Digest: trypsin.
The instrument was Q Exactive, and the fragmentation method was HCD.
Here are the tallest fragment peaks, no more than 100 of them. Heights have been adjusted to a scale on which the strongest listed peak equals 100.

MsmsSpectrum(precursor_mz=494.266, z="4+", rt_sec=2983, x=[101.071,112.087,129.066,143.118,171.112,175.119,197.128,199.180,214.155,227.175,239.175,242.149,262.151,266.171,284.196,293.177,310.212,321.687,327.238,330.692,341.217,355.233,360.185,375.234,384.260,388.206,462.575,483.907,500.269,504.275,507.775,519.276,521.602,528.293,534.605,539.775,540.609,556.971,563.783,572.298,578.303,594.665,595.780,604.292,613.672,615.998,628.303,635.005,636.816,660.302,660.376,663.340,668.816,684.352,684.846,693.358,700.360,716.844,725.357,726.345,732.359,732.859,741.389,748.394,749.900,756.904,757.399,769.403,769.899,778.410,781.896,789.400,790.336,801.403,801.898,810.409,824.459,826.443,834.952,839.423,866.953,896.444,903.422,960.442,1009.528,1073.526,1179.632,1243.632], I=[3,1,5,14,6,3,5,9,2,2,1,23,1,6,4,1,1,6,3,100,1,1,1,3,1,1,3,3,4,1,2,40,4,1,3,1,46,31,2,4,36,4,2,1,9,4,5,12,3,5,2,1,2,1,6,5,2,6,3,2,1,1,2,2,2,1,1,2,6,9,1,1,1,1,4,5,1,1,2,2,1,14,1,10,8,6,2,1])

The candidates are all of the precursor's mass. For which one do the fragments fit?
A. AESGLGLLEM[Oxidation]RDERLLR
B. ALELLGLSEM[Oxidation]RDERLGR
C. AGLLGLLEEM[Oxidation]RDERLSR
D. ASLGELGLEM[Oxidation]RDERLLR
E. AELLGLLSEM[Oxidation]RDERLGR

C
Ion types: b and y; matched: 2 for A, 2 for B, 24 for C, 2 for D and 2 for E.

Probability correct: 99%
Assigned peaks:
101.071 → a2
112.087 → Imm-R-NH3
129.066 → b2
143.118 → int(GL-CO)
171.112 → int(GL)
175.119 → y1
199.180 → int(LL-CO)
214.155 → a3
227.175 → int(LL)
242.149 → b3
262.151 → y2
266.171 → y4++
284.196 → int(GLL)
321.687 → y5-H2O++
327.238 → a4
330.692 → y5++
341.217 → int(GLLG)
355.233 → b4
360.185 → y8+++
375.234 → y3
388.206 → y6++
483.907 → y11+++
507.775 → y8-CH4SO++
521.602 → y12+++
539.775 → y8++
540.609 → y13+++
572.298 → y9-CH4SO++
578.303 → y14+++
595.780 → y9-NH3++
604.292 → y9++
615.998 → y15+++
635.005 → y16+++
636.816 → y10-CH4SO++
660.302 → y10-NH3++
660.376 → y5
668.816 → y10++
693.358 → y11-CH4SO++
716.844 → y11-NH3++
725.357 → y11++
749.900 → y12-CH4SO++
757.399 → y6-H2O
778.410 → y13-CH4SO++
781.896 → y12++
801.403 → y13-H2O++
801.898 → y13-NH3++
810.409 → y13++
834.952 → y14-CH4SO++
866.953 → y14++